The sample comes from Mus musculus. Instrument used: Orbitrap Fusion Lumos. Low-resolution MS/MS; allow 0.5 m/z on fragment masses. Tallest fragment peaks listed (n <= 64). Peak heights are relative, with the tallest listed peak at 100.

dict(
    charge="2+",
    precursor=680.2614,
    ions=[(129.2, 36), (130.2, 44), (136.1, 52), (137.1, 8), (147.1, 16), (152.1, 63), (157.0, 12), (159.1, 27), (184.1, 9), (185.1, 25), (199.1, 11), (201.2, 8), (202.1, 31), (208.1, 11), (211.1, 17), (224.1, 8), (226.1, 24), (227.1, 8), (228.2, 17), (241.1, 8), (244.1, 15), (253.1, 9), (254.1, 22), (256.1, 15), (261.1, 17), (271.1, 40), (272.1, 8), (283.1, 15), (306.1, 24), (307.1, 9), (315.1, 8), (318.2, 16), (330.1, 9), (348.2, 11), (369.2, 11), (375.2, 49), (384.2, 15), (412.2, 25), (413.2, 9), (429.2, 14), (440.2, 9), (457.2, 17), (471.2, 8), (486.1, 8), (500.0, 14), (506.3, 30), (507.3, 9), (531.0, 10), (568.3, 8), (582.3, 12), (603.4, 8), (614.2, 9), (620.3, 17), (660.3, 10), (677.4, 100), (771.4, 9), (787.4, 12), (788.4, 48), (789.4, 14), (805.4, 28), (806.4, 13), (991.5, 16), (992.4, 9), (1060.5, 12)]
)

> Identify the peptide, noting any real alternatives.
{"SNS(ph)WQGNMGGNK": "90%", "S(ph)NSWQGNMGGNK": "5%"}

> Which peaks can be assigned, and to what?
y1-H2O 129.2; y1-NH3 130.2; y1 147.1; Imm-W 159.1; b2-H2O 184.1; b2-NH3 185.1; b2 202.1; y2-NH3 244.1; y2 261.1; b3-H3PO4 271.1; y3 318.2; b3 369.2; y4 375.2; b4-H3PO4 457.2; y5 506.3; y5 isotope 507.3; y6-NH3 603.4; y6 620.3; y7-NH3 660.3; y7 677.4; y8-NH3 788.4; y8-NH3 isotope 789.4; y8 805.4; y8 isotope 806.4; y9 991.5; y9 isotope 992.4; y10-H3PO4 1060.5